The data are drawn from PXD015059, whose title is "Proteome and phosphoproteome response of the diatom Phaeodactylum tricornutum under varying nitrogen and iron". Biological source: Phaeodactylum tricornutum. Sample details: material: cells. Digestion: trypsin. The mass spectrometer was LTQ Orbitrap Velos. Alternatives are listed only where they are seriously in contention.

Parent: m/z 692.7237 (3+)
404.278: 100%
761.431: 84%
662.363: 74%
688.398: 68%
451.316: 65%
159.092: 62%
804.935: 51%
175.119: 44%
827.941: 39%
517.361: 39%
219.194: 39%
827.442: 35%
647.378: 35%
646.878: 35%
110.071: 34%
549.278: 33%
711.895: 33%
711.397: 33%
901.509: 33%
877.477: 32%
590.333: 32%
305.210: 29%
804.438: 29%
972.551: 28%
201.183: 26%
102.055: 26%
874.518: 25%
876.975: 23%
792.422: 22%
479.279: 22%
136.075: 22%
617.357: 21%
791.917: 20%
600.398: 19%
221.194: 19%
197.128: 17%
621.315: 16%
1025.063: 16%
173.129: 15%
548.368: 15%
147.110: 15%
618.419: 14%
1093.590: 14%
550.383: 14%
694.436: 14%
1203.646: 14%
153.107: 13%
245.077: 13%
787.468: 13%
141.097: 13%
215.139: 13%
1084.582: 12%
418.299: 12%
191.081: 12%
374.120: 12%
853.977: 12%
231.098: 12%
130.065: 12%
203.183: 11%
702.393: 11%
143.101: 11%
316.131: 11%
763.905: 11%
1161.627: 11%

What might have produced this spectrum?
(+304.21)-EDLVLTEANVASLLER
Estimated confidence: secure
Next best: n/a

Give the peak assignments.
761.43 -> b4, 662.36 -> b3, 688.40 -> y6, 175.12 -> y1, 549.28 -> b2, 901.51 -> y8, 305.21 -> whole tag, 972.55 -> y9, 102.06 -> immonium E, 874.52 -> b5, 617.36 -> y5, 787.47 -> y7, 1084.58 -> y10-NH3